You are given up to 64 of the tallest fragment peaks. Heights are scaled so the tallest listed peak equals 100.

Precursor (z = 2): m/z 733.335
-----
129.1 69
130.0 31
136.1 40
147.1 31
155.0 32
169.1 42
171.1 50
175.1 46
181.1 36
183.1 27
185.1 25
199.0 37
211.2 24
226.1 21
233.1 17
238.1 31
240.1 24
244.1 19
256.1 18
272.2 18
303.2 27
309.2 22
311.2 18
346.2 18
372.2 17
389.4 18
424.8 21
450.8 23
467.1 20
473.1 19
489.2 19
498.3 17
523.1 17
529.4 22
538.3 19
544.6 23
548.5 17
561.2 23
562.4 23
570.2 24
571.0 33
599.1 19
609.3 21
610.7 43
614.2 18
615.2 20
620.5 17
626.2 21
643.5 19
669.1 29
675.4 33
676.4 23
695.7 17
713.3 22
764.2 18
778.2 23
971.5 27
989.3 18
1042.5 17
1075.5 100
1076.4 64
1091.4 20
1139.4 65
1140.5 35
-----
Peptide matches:
1) AGPTPAEEVM(+15.99)EYR: confident
Chemical formula: C62H96N16O23S
Calculated mass: 1464.6555 Da
Explained intensity: 24%
Bonds covered: 9 of 12
Source protein: Symplekin (Sympk, Q80X82)
Residues: 1197-1209
Organism: Mus musculus
Ions assigned: [(129.1, "b(2)"), (136.1, "Imm-Y"), (175.1, "y(1)"), (226.1, "b(3)"), (309.2, "b(4)-H2O"), (467.1, "y(3)"), (570.2, "y(9)++"), (614.2, "y(4)"), (713.3, "y(5)"), (971.5, "y(7)"), (1042.5, "y(8)"), (1139.4, "y(9)"), (1140.5, "y(9) iso1")]

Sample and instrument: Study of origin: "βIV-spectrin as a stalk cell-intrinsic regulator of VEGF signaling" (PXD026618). The origin of the sample is Mus musculus. Recorded for this sample: material: endothelial cells. The instrument used was Orbitrap Fusion Lumos. Expect fragment mass errors of up to 0.5 m/z.